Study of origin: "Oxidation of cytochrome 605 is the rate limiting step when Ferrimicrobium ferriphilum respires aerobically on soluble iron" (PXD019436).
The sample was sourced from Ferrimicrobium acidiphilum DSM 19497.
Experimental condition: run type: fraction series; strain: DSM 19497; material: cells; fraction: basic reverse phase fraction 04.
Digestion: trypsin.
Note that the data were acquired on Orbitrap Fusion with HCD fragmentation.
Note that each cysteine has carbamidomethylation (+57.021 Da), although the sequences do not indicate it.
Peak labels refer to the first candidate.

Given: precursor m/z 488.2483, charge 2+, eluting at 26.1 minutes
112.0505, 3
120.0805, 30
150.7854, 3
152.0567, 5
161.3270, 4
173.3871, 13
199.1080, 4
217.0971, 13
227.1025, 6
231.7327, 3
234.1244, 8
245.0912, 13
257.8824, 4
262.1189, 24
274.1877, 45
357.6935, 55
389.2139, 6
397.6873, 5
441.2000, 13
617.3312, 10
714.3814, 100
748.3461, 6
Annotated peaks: {"274.1877": "y2+", "389.2139": "y3+", "617.3312": "y5+", "714.3814": "y6+", "357.6935": "y6++", "262.1189": "b2+", "245.0912": "b2-NH3+", "234.1244": "a2+", "199.1080": "internal PE-CO", "227.1025": "internal PE", "441.2000": "internal PEVD", "120.0805": "imm(F)"}
Candidate peptides: {"FNPEVDVR": 0.95}
Chemical formula: C43H66N12O14
Theoretical neutral mass: 974.4821 Da
Precursor error: -0.1 ppm
Backbone bonds with an ion: 4 of 7
Neutral mass: 974.482 Da